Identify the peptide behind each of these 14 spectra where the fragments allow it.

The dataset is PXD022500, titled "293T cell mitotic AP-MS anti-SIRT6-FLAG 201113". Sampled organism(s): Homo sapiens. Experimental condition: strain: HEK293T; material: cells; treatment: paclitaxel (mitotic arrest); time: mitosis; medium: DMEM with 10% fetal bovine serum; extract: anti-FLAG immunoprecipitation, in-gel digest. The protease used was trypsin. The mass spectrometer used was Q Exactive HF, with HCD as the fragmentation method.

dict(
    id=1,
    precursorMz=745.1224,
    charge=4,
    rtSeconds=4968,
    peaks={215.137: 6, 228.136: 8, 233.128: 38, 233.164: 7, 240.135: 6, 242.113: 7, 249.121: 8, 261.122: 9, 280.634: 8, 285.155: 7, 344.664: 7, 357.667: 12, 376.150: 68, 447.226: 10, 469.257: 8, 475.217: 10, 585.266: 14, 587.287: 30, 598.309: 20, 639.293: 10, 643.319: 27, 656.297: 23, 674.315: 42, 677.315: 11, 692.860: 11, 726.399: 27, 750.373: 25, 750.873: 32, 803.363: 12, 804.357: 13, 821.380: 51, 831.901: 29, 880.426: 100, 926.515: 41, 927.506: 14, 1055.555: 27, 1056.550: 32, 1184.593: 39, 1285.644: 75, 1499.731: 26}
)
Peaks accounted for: {"228.136": "int. NL", "233.128": "int. PY-CO", "242.113": "b2", "261.122": "int. PY", "285.155": "int. LGN", "376.150": "int. PYD", "469.257": "y3", "475.217": "int. PYDV", "585.266": "b5-H2O", "587.287": "y14 3+", "598.309": "y4", "643.319": "y10 2+", "656.297": "b6-H2O", "674.315": "b6", "692.860": "y11 2+", "726.399": "y5", "750.373": "y12 2+", "750.873": "y12 2+ 13C", "803.363": "b7-H2O", "821.380": "b7", "831.901": "y13 2+", "880.426": "y14 2+", "926.515": "y7", "1055.555": "y8", "1056.550": "y8 13C", "1184.593": "y9", "1285.644": "y10", "1499.731": "y12"}
Best match: [Carbamidomethyl]-SPPYTAFLGNLPYDVTEESIKEFFR
Confidence: likely
Next best: n/a
Observed mass: 2976.460 Da

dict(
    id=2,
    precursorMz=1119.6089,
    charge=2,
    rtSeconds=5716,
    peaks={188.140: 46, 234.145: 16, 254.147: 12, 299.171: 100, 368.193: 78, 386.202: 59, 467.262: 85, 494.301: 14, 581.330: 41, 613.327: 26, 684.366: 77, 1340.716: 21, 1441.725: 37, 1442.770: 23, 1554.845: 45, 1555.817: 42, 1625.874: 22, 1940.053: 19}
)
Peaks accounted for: {"234.145": "y2", "299.171": "b2", "368.193": "b3-H2O", "386.202": "b3", "467.262": "b4-H2O", "494.301": "y4", "581.330": "y5", "613.327": "b5", "684.366": "b6", "1340.716": "y11", "1554.845": "y13", "1625.874": "y14", "1940.053": "y17"}
Best match: [Carbamidomethyl]-LQSVQALTEIQEFISFISK
Confidence: toss-up
Next best: n/a
Observed mass: 2237.203 Da

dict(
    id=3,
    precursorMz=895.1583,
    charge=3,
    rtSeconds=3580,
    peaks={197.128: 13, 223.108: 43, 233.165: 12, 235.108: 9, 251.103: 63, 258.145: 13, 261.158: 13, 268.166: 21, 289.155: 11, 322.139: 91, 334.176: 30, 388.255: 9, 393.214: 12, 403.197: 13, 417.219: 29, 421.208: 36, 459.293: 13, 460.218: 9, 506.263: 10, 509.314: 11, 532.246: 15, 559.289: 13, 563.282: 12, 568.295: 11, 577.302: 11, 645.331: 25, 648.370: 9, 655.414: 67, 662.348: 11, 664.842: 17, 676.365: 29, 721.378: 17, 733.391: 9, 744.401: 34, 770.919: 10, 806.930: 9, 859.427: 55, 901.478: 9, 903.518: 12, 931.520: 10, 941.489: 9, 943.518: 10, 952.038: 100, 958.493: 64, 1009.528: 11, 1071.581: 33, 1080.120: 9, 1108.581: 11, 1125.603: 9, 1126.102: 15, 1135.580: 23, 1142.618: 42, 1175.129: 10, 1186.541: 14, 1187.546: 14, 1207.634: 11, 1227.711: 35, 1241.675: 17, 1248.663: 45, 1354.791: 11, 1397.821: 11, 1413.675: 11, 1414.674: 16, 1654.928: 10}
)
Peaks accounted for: none
Best match: not identified
Observed mass: 2682.453 Da

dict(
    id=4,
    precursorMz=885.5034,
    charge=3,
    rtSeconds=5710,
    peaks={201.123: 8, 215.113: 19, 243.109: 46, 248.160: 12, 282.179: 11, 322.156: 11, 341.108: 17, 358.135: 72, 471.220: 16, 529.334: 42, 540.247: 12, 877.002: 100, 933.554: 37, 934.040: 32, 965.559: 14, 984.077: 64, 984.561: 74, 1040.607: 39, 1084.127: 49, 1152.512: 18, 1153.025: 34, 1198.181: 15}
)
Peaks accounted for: {"201.123": "b2", "877.002": "b15 2+", "933.554": "b16 2+", "934.040": "y15 2+", "984.561": "y16 2+"}
Best match: SLSVWLTC[Carbamidomethyl]LKRPLVVIHELFDK via the M+1 peak
Confidence: toss-up
Next best: n/a
Observed mass: 2653.488 Da (M+1 peak)

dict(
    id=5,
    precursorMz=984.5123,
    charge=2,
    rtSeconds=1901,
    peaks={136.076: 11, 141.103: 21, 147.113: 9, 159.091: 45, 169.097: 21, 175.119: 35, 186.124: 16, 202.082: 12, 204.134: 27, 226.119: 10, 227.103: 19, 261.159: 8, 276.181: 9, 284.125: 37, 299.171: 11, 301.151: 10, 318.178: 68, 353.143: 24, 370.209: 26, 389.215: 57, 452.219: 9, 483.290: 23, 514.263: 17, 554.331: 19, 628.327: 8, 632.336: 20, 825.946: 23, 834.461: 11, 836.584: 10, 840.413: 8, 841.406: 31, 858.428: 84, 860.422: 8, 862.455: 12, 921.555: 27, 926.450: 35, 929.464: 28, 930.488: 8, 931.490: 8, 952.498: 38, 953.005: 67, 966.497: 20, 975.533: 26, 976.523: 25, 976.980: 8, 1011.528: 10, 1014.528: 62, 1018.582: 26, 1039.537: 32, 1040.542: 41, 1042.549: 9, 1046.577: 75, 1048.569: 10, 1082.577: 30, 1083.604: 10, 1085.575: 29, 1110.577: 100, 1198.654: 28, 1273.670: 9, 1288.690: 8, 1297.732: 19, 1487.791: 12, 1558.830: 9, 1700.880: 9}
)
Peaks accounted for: none
Best match: unassigned
Observed mass: 1967.010 Da

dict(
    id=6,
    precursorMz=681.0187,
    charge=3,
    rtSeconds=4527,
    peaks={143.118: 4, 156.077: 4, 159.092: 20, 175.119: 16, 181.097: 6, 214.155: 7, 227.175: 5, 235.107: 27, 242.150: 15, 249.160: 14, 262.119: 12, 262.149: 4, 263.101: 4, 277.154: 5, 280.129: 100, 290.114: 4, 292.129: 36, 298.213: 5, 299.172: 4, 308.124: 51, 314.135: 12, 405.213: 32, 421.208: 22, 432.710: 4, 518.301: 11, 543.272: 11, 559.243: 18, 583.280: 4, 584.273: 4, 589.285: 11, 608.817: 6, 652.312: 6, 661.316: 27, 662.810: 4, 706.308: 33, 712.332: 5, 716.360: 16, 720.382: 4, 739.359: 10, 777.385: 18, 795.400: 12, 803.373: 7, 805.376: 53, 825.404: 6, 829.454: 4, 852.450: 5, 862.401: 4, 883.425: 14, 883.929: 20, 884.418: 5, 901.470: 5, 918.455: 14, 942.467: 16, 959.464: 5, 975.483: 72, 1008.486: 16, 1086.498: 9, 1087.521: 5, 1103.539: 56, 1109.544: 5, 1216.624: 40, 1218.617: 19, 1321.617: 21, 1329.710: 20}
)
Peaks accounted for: {"175.119": "y1", "214.155": "int. QI-CO", "227.175": "int. IL", "242.150": "int. QI", "249.160": "int. YL-CO", "262.149": "y2", "277.154": "int. YL", "290.114": "b2-H2O", "292.129": "int. YQ", "299.172": "int. LQG", "308.124": "b2", "405.213": "int. LYQ", "421.208": "b3", "518.301": "int. LYQI", "543.272": "y9-H2O 2+", "559.243": "y4", "584.273": "b4", "608.817": "y10 2+", "706.308": "y5", "712.332": "b5", "720.382": "y12-H2O 2+", "805.376": "y6", "918.455": "y7", "975.483": "y8", "1103.539": "y9", "1216.624": "y10", "1329.710": "y11"}
Best match: [Carbamidomethyl]-SYLYQILQGIVFC[Carbamidomethyl]HSR
Confidence: likely
Next best: n/a
Observed mass: 2040.034 Da

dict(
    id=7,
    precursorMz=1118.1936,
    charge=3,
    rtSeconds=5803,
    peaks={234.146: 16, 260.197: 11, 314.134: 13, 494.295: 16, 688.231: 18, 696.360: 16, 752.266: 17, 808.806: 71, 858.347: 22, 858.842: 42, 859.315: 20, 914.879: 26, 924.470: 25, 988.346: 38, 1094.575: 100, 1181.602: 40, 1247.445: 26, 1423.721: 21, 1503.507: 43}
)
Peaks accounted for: {"234.146": "y2", "314.134": "b3", "494.295": "y4", "696.360": "y6", "924.470": "y8", "988.346": "b9", "1094.575": "y10", "1181.602": "y11", "1423.721": "y13", "1503.507": "b13"}
Best match: SPEDGEDEEEEEQLVLVELSGIIDSDFLSK via the M+2 peak
Confidence: very likely
Next best: n/a
Protein: General transcription factor 3C polypeptide 6 (GTF3C6, Q969F1) | Observed mass: 3351.559 Da (M+2 peak)

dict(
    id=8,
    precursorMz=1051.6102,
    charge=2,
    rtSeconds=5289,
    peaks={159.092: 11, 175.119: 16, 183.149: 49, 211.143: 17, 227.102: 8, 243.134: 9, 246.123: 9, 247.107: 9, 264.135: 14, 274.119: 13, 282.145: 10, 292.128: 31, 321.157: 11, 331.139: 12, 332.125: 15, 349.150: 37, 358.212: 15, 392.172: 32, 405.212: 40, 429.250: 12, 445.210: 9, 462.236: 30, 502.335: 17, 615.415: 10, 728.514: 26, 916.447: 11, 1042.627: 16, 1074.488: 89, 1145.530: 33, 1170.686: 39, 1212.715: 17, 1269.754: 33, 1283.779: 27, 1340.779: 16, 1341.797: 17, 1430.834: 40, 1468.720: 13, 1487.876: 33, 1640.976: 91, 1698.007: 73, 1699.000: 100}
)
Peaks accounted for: {"175.119": "y1", "264.135": "a2", "274.119": "b2-H2O", "292.128": "b2", "358.212": "int. PIF", "405.212": "b3", "429.250": "int. PIFA", "502.335": "y4", "615.415": "y5", "728.514": "y6", "1042.627": "y8", "1170.686": "y9", "1269.754": "y10", "1340.779": "y11", "1487.876": "y12", "1698.007": "y14", "1699.000": "y14 13C"}
Best match: QYLPIFAVQQE[Carbamidomethyl]LLTIIR
Confidence: likely
Next best: n/a
Observed mass: 2101.206 Da

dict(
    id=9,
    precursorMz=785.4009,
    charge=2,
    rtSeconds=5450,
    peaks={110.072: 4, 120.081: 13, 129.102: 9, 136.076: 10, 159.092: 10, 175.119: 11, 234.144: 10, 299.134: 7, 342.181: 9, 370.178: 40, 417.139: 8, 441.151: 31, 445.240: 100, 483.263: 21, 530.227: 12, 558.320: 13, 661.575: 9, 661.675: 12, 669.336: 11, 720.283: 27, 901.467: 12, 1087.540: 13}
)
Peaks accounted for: {"129.102": "y1-H2O", "159.092": "Imm-W", "234.144": "y2", "299.134": "int. PNS", "342.181": "a3", "370.178": "b3", "417.139": "int. WDD", "445.240": "y4", "483.263": "b4", "530.227": "int. LWDD", "558.320": "y5", "669.336": "b5", "901.467": "y8", "1087.540": "y9"}
Best match: C[Pyro-carbamidomethyl]LILWDDILPNSK
Confidence: likely
Next best: n/a
Observed mass: 1568.787 Da

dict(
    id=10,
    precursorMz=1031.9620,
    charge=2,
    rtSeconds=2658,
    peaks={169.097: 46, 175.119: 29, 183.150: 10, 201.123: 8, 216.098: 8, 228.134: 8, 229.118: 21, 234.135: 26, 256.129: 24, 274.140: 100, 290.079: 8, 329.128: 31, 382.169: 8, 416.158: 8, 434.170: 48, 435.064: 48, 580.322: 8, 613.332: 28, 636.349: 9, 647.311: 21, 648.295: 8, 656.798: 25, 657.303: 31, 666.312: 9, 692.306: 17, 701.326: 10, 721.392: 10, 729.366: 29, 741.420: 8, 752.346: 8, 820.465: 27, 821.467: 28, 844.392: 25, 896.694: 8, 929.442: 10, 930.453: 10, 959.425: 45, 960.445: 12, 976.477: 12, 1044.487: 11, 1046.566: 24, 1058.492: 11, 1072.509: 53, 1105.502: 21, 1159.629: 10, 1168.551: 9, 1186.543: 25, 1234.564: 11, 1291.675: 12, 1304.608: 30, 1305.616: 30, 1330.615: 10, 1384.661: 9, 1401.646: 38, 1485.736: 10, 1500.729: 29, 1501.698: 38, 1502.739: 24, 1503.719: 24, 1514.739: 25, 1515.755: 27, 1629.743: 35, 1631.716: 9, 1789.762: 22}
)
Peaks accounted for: {"169.097": "int. PA", "201.123": "int. DI-CO", "216.098": "int. SGA", "228.134": "int. IN", "229.118": "int. DI", "256.129": "y3-H2O", "274.140": "y3", "290.079": "int. EC[Carbamidomethyl]", "329.128": "int. C[Carbamidomethyl]PA", "416.158": "y4-H2O", "434.170": "y4", "656.798": "b12-H2O 2+", "657.303": "b12-NH3 2+", "692.306": "b13-H2O 2+", "701.326": "b13 2+", "729.366": "b6", "844.392": "b7", "959.425": "b8", "1072.509": "b9", "1168.551": "b10-H2O", "1186.543": "b10", "1330.615": "b12", "1401.646": "b13", "1500.729": "b14", "1629.743": "b15", "1789.762": "b16"}
Best match: HPH[Oxidation]DIIDDINSGAVEC[Carbamidomethyl]PAS
Confidence: toss-up
Next best: H[Oxidation]PHDIIDDINSGAVEC[Carbamidomethyl]PAS (long shot); HP[Oxidation]HDIIDDINSGAVEC[Carbamidomethyl]PAS (long shot)
Observed mass: 2061.909 Da

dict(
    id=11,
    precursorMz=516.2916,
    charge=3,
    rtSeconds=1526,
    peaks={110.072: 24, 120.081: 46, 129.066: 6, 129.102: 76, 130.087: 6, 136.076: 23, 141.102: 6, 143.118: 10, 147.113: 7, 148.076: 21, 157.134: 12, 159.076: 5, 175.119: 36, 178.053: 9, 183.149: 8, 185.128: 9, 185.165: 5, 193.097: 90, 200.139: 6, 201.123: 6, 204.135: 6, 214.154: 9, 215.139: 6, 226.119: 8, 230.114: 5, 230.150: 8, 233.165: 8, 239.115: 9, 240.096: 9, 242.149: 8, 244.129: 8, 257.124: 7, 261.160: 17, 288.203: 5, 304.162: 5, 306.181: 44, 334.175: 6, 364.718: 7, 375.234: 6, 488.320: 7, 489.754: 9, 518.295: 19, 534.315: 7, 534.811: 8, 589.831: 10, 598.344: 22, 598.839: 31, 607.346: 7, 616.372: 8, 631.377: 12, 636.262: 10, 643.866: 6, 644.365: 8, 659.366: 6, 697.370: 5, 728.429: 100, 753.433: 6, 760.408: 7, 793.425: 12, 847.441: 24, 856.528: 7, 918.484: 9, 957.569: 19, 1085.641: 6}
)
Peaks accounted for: {"136.076": "Imm-Y", "175.119": "y1", "193.097": "a1", "214.154": "int. IQ-CO", "215.139": "int. LT", "230.114": "int. QT", "230.150": "int. TK", "242.149": "int. IQ", "257.124": "int. QQ", "304.162": "y2", "306.181": "a2", "334.175": "b2", "364.718": "y6 2+", "518.295": "y4", "534.315": "y9-H2O 2+", "534.811": "y9-NH3 2+", "598.344": "y10-H2O 2+", "598.839": "y10-NH3 2+", "607.346": "y10 2+", "631.377": "y5", "728.429": "y6", "856.528": "y7", "957.569": "y8", "1085.641": "y9"}
Best match: [Carbamidomethyl]-YIQQTKPLTLER
Confidence: likely
Next best: n/a
Observed mass: 1545.853 Da

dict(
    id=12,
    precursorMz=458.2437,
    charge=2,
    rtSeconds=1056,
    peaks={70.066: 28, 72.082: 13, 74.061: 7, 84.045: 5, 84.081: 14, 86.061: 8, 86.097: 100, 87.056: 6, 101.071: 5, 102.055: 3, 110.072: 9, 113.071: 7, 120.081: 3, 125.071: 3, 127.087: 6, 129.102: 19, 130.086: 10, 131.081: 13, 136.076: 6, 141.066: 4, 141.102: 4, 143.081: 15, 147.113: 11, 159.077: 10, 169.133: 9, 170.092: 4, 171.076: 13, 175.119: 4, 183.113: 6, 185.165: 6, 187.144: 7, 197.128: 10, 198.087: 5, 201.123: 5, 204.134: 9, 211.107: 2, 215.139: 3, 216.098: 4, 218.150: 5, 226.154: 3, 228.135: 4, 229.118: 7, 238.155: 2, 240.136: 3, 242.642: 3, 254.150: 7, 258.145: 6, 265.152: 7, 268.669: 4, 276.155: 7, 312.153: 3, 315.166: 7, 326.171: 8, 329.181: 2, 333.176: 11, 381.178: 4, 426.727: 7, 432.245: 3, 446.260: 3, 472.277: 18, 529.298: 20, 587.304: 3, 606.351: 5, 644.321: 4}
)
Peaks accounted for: {"70.066": "Imm-P", "72.082": "Imm-V", "74.061": "Imm-T", "84.081": "Imm-K-NH3", "86.097": "Imm-L/I", "129.102": "y1-H2O", "130.086": "y1-NH3", "131.081": "a2", "141.066": "b2-H2O", "147.113": "y1", "159.077": "b2", "169.133": "int. PV-CO", "187.144": "int. TL-CO", "197.128": "int. PV", "201.123": "int. LD-CO", "215.139": "int. TL", "229.118": "int. LD", "254.150": "b3-H2O", "265.152": "y4 2+", "312.153": "int. DPV", "315.166": "y2-H2O", "326.171": "int. LDP", "333.176": "y2", "432.245": "y3", "529.298": "y4", "644.321": "y5"}
Best match: GTLDPVE[Carbamidomethyl]K
Confidence: toss-up
Next best: [Carbamidomethyl]-GTLDPVEK (long shot)
Observed mass: 914.473 Da

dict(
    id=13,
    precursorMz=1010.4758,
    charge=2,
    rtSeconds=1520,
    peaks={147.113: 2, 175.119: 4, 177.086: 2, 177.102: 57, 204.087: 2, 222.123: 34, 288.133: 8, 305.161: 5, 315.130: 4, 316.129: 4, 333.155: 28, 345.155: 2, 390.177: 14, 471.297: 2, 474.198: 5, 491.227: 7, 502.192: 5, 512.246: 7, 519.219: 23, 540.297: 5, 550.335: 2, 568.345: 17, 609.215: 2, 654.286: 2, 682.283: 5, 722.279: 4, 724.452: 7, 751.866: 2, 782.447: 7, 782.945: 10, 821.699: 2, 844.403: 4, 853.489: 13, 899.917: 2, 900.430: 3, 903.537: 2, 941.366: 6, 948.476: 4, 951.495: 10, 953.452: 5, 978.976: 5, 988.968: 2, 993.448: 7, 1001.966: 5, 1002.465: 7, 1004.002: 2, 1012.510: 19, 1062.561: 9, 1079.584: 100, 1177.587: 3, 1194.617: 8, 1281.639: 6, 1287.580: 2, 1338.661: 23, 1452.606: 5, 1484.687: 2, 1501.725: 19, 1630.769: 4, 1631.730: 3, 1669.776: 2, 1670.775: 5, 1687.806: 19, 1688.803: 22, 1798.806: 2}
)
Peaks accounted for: {"147.113": "y1", "177.102": "a1", "305.161": "a2", "315.130": "int. QGE", "316.129": "b2-NH3", "333.155": "b2", "390.177": "b3", "471.297": "y4", "491.227": "a4", "502.192": "b4-NH3", "512.246": "int. PEER", "519.219": "b4", "540.297": "y9 2+", "568.345": "y5", "654.286": "a5", "682.283": "b5", "722.279": "b6-NH3", "724.452": "y6", "844.403": "y15 2+", "853.489": "y7", "899.917": "y16-NH3 2+", "941.366": "b8", "1001.966": "precursor-NH3 2+", "1002.465": "precursor-NH3 2+ 13C", "1062.561": "y9-NH3", "1079.584": "y9", "1177.587": "y10-NH3", "1194.617": "y10", "1281.639": "y11", "1338.661": "y12", "1452.606": "b12", "1484.687": "y13-NH3", "1501.725": "y13", "1630.769": "y14", "1669.776": "y15-H2O", "1670.775": "y15-NH3", "1687.806": "y15", "1688.803": "y15 13C", "1798.806": "y16-NH3"}
Best match: [Carbamidomethyl]-FQGEYGSDPEERPPNLK
Confidence: toss-up
Next best: n/a
Observed mass: 2018.937 Da

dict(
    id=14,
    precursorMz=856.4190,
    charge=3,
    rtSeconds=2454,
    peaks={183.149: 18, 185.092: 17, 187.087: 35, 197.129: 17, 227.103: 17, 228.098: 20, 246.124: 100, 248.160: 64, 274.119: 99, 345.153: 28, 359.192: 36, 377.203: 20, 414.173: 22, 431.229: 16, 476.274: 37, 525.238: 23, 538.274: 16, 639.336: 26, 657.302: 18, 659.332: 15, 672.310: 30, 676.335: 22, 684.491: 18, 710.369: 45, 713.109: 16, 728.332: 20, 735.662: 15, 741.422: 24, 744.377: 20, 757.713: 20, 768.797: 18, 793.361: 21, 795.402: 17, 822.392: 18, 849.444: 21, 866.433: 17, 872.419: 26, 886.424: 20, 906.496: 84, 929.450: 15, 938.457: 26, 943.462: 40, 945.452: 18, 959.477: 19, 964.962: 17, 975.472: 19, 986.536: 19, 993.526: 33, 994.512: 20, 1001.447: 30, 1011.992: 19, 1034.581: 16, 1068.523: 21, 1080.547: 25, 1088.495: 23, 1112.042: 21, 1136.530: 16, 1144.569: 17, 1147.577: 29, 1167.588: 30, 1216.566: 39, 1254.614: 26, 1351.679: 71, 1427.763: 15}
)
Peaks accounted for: {"185.092": "int. PS", "197.129": "int. PV", "246.124": "a2", "248.160": "y2", "274.119": "b2", "345.153": "b3", "359.192": "y3-H2O", "377.203": "y3", "414.173": "b4-H2O", "431.229": "int. PVAY", "476.274": "y4", "525.238": "int. H[Carbamidomethyl]DSK", "639.336": "y5", "676.335": "y13 2+", "710.369": "y6", "822.392": "b15-H2O 2+", "886.424": "b7", "906.496": "y8", "929.450": "b17 2+", "938.457": "y17 2+", "964.962": "b18 2+", "993.526": "y9", "1001.447": "b8", "1011.992": "y18 2+", "1068.523": "y19 2+", "1080.547": "y10", "1088.495": "b9", "1112.042": "y20 2+", "1147.577": "y21 2+", "1167.588": "y11", "1216.566": "b10", "1254.614": "y12", "1351.679": "y13"}
Best match: SWASLFH[Carbamidomethyl]DSKPSSSSPVAYVETK
Confidence: likely
Next best: SWASLFHD[Carbamidomethyl]SKPSSSSPVAYVETK (long shot)
Observed mass: 2566.235 Da